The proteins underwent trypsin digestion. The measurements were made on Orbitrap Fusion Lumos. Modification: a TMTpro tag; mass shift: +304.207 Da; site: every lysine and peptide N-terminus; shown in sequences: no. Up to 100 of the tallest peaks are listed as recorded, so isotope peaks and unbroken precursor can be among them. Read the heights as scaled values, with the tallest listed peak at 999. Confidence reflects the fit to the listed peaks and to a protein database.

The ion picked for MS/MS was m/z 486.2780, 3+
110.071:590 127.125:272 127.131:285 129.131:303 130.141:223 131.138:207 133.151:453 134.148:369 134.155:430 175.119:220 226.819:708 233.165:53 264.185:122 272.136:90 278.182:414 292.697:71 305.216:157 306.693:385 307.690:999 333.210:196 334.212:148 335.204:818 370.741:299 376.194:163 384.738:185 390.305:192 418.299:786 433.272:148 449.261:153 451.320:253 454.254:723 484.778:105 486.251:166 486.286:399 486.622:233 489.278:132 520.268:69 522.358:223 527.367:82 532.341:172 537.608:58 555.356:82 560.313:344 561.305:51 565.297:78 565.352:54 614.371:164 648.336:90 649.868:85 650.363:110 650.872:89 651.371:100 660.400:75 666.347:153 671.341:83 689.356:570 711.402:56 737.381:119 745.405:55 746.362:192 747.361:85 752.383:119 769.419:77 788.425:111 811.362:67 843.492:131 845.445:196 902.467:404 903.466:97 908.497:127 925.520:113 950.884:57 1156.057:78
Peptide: LHGGVEAISNR (0.99)
PTMs: only the fixed ones; Explained intensity: 54%; Backbone bonds with an ion: 9 of 10; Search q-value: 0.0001; Observed mass: 1455.812 Da; Order not fixed by the main ion series: S9-N10
Labelled peaks: 110.07 immonium H, 127.13 tag reporter, 127.13 tag reporter, 129.13 tag reporter, 130.14 tag reporter, 131.14 tag reporter, 133.15 tag reporter, 134.15 tag reporter, 134.16 tag reporter, 175.12 y1, 272.14 y2-NH3, 278.18 b2 2+, 305.22 whole tag, 306.69 b3 2+, 335.20 b4 2+, 376.19 y3, 384.74 b5 2+, 390.31 a1, 418.30 b1, 449.26 b6 2+, 489.28 y4, 520.27 y10 2+, 527.37 a2, 555.36 b2, 560.31 y5, 671.34 y6-H2O, 689.36 y6, 788.43 y7, 845.45 y8, 902.47 y9, 903.47 y9 iso1